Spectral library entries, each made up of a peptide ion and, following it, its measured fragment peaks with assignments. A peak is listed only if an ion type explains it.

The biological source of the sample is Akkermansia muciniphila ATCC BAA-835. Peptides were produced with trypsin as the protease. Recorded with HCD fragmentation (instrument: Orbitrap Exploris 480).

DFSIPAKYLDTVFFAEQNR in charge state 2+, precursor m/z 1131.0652
1798.927 51.86 [y15]
1502.741 56.31 [y12]
1339.673 41.94 [y11]
1226.591 35.33 [y10]
1122.065 19.09 [parent-18(2+)]
1111.546 43.96 [y9]
922.475 21.84 [b8]
911.440 35.78 [y7]
900.462 100.00 [y15(2+) 13C]
899.962 73.78 [y15(2+)]
891.455 18.72 [y15-17(2+)]
764.368 18.24 [y6]
445.208 27.04 [b4-18]
350.134 75.89 [b3]
332.124 59.35 [b3-18]
297.193 50.66 [internal-PAK]
263.103 29.51 [b2]
175.118 29.48 [y1]
136.075 31.51 [Y immonium]
120.081 33.67 [F immonium]
Estimated probability: 99%

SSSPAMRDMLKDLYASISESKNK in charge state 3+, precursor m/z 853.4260
1354.693 16.05 [y12]
1149.578 17.73 [b21(2+)]
1149.091 15.64 [y20(2+)]
1126.576 40.08 [y10]
1076.492 45.24 [b10]
1056.528 22.64 [y18-17(2+)]
999.506 17.66 [y17(2+)]
963.519 42.96 [y9]
892.473 45.74 [y8]
847.431 38.11 [parent-18(3+)]
805.438 15.25 [y7]
788.428 17.02 [y7-17]
716.851 36.26 [b13(2+)]
692.359 31.81 [y6]
660.309 50.09 [b12(2+)]
136.076 26.14 [Y immonium]
129.102 100.00 [y1-18]
102.055 22.45 [E immonium]
Estimated probability: 99%

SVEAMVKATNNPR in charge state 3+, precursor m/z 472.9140
899.506 17.60 [y8]
800.439 44.38 [y7]
672.341 52.20 [y6]
615.815 43.09 [y11(2+)]
606.810 15.84 [y11-18(2+)]
601.305 18.76 [y5]
551.292 17.69 [y10(2+)]
515.775 11.93 [y9(2+)]
500.256 5.91 [y4]
450.256 10.03 [y8(2+)]
400.722 17.18 [y7(2+)]
332.127 14.88 [internal-EAM]
314.117 7.70 [internal-EAM-18]
301.188 11.97 [internal-KAT]
272.171 7.36 [y2]
187.109 20.74 [b2]
175.119 12.62 [y1]
159.113 100.00 [a2]
104.053 11.36 [M immonium]
102.055 6.58 [E immonium]
Estimated probability: 99%

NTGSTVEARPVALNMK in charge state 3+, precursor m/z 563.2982
1128.611 8.29 [y10]
1111.581 4.46 [y10-17]
999.575 5.35 [y9]
787.427 10.07 [y15(2+)]
772.445 10.57 [y7]
736.897 100.00 [y14(2+)]
727.889 7.15 [y14-18(2+)]
708.386 37.90 [y13(2+)]
699.875 4.63 [y13-17(2+)]
664.870 27.46 [y12(2+)]
614.347 34.49 [y11(2+)]
576.318 6.50 [y5]
557.293 9.89 [parent-18(3+)]
505.276 4.87 [y4]
500.291 26.57 [y9(2+)]
392.195 10.66 [y3]
375.170 5.54 [y3-17]
278.153 18.25 [y2]
216.098 28.75 [b2]
198.087 5.30 [b2-18]
188.103 35.21 [a2]
147.112 26.54 [y1]
130.086 10.84 [y1-17]
129.102 31.21 [y1-18]
104.053 13.61 [M immonium]
Estimated probability: 99%

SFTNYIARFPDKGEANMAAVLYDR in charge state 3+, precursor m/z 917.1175
1312.632 22.20 [b11]
1309.621 39.42 [y12]
1258.130 45.14 [y22(2+)]
1252.595 16.83 [y11]
1249.620 18.54 [y22-17(2+)]
1207.603 42.83 [y21(2+)]
1150.581 34.38 [y20(2+)]
1123.560 50.64 [y10]
1100.554 37.67 [b9]
1073.557 17.87 [a9 13C]
1072.557 16.79 [a9]
1069.548 82.14 [y19(2+) 13C]
1069.042 50.97 [y19(2+)]
1052.524 58.67 [y9]
1012.509 49.85 [y18(2+)]
977.488 25.39 [y17(2+) 13C]
976.987 19.36 [y17(2+)]
953.484 25.02 [b8]
938.479 47.20 [y8]
911.450 65.84 [parent-17(3+)]
911.121 25.36 [parent-18(3+)]
906.441 15.80 [b16(2+)]
825.399 15.93 [y15(2+)]
813.899 23.51 [b14(2+)]
807.437 95.29 [y7]
736.399 62.11 [y6]
719.365 26.78 [y13(2+)]
665.362 30.19 [y5]
613.259 24.57 [b5]
566.294 31.97 [y4]
453.209 18.73 [y3]
336.155 21.45 [b3]
244.129 20.14 [internal-DK]
235.108 49.36 [b2]
216.098 16.59 [internal-TN]
207.113 100.00 [a2]
175.119 56.32 [y1]
120.081 21.28 [F immonium]
Estimated probability: 99%